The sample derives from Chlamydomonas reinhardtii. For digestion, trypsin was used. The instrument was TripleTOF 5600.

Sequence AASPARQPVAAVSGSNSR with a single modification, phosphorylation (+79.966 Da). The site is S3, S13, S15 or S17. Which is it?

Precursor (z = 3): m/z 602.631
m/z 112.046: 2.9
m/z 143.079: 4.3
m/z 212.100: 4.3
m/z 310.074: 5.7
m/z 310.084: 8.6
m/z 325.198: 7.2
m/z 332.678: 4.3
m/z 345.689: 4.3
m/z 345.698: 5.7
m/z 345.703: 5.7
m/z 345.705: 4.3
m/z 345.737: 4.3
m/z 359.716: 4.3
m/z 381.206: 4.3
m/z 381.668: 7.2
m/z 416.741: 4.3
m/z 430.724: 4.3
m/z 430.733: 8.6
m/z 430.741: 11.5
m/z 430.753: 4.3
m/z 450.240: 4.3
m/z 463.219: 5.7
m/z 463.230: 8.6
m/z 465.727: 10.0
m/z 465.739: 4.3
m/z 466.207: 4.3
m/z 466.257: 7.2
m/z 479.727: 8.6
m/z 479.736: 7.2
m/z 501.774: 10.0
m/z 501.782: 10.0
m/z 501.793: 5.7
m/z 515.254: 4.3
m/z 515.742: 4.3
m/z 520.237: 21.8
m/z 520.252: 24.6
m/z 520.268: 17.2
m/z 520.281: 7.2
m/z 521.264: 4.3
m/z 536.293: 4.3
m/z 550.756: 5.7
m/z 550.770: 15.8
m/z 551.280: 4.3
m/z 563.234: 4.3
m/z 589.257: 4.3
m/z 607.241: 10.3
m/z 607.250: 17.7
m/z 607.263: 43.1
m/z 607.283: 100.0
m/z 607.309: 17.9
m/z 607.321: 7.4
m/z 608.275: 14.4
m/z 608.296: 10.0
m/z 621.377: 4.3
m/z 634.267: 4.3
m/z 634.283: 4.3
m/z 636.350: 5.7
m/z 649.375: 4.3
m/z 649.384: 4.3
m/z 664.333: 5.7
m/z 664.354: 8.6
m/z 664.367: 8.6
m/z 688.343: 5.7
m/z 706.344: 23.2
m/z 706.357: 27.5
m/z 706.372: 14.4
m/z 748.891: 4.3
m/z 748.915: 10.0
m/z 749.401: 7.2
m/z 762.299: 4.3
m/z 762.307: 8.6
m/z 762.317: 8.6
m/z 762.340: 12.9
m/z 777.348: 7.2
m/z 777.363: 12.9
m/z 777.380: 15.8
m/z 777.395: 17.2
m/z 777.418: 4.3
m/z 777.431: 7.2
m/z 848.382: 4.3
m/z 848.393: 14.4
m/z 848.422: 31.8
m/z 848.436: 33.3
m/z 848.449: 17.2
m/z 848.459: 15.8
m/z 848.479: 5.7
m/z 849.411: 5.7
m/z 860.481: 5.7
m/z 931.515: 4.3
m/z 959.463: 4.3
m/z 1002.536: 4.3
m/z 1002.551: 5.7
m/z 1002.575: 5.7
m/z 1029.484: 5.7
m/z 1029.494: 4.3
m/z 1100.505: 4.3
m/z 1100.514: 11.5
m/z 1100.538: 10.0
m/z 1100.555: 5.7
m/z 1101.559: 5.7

What is seen for y6 at 607.283, y7 at 706.344 and y9 at 848.422 fits S3 and does not fit S13. With the modification on S3 there is a fit to y5 at 520.252, y6 at 607.283 and y9 at 848.422; with it on S15 there is not. Modification at S3 explains y5 at 520.252, y6 at 607.283 and y9 at 848.422; modification at S17 does not. Site assignment: S3 (AAS(ph)PARQPVAAVSGSNSR).

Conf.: 99%
Ions assigned: b2 = 143.079, b3-H3PO4 = 212.100, b3 = 310.084, internal PAR = 325.198, b7-H3PO4²⁺ = 332.678, b8-H3PO4²⁺ = 381.206, b7²⁺ = 381.668, b9-H3PO4²⁺ = 430.741, y4 = 463.230, y10-NH3²⁺ = 465.739, b10-H3PO4²⁺ = 466.257, b9²⁺ = 479.727, b11-H3PO4²⁺ = 501.774, b10²⁺ = 515.254, y5 = 520.252, b6-H3PO4 = 536.293, b11²⁺ = 550.770, y6 = 607.283, b6 = 634.267, internal PARQPV = 649.375, b7-H3PO4 = 664.354, y7-H2O = 688.343, y7 = 706.344, y15²⁺ = 748.891, b7 = 762.340, y8 = 777.380, y9 = 848.422, b9-H3PO4 = 860.481, b10-H3PO4 = 931.515, b11-H3PO4 = 1002.551, b10 = 1029.484, b11 = 1100.514